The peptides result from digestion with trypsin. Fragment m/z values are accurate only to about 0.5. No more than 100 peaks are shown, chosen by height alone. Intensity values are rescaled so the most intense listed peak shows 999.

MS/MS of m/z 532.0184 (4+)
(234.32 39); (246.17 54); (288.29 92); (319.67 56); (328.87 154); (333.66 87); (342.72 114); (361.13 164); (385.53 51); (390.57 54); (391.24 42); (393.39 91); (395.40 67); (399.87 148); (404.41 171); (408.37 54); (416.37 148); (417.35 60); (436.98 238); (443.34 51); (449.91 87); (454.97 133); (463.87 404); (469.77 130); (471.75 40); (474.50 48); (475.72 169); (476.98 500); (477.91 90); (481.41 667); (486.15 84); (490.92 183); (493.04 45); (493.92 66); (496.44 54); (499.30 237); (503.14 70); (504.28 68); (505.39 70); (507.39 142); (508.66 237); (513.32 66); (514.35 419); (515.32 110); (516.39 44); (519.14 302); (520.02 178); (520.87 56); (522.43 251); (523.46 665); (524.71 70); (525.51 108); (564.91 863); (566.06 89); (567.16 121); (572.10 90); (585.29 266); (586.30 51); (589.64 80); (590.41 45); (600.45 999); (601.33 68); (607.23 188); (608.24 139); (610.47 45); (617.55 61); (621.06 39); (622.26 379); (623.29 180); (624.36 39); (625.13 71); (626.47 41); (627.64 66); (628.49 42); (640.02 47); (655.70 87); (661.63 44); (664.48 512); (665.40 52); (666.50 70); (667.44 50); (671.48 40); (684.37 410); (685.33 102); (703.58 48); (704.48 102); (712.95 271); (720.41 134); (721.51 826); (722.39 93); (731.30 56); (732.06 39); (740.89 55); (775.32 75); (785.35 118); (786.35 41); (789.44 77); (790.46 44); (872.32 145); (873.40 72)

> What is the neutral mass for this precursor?
2124.044 Da, found by subtracting 1.00728 from the m/z and multiplying the difference by 4.

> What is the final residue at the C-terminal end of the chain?
Lysine [K].

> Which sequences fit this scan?
ERVEAVNQADAIIHDTESK, 0.99

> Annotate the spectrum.
342.72 b6++
399.87 b7++
463.87 b8++
481.41 y13+++
499.30 b9++
507.39 y9++
514.35 b4
515.32 b4 isotope
564.91 y10++
585.29 b5
586.30 b5 isotope
600.45 y11++
664.48 y12++
684.37 b6
685.33 b6 isotope
721.51 y13++

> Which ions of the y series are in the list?
y9, y10, y11, y12 and y13.

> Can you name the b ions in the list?
b4, b5, b6, b7, b8 and b9.

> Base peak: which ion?
The signal at m/z 600.45 is annotated y11++: the last 11 residues (ADAIIHDTESK), charge 2+.